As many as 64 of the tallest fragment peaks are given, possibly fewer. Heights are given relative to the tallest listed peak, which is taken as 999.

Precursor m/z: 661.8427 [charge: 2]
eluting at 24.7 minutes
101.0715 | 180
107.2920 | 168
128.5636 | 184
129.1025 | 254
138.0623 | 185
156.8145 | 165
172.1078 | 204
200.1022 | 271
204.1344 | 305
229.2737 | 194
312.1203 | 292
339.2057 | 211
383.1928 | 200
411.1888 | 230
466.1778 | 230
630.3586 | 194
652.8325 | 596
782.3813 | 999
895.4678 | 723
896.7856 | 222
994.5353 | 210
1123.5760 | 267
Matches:
- QAEVIC[Propionamide]QYLGK | more likely than not
Observed mass: 1321.671 Da
Fragment annotation: [(101.07, "a1"), (129.10, "y1-H2O"), (172.11, "a2"), (200.10, "b2"), (204.13, "y2"), (312.12, "b3-NH3"), (411.19, "b4-NH3"), (652.83, "parent-H2O(2+)"), (782.38, "y6"), (895.47, "y7"), (994.54, "y8"), (1123.58, "y9")]

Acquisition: The specimen is from Eubacterium maltosivorans. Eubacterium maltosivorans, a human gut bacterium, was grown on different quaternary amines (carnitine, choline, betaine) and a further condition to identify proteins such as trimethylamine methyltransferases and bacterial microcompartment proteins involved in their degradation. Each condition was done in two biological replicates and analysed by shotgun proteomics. Cell pellets were sonicated, reduced (DTT), denatured (urea), alkylated (acrylamide), cleaned up by PAC on speedbeads, trypsin-digested overnight; peptides analysed by nanoLC-MS/MS on an Orbitrap Exploris 480. Conditions of this sample: material: cells; medium: basal medium with 2.5 g/L peptone and 2.5 g/L yeast extract; time: late exponential phase. Digestion protease: trypsin. Fragmentation was carried out by HCD, with Orbitrap Exploris 480 as the instrument.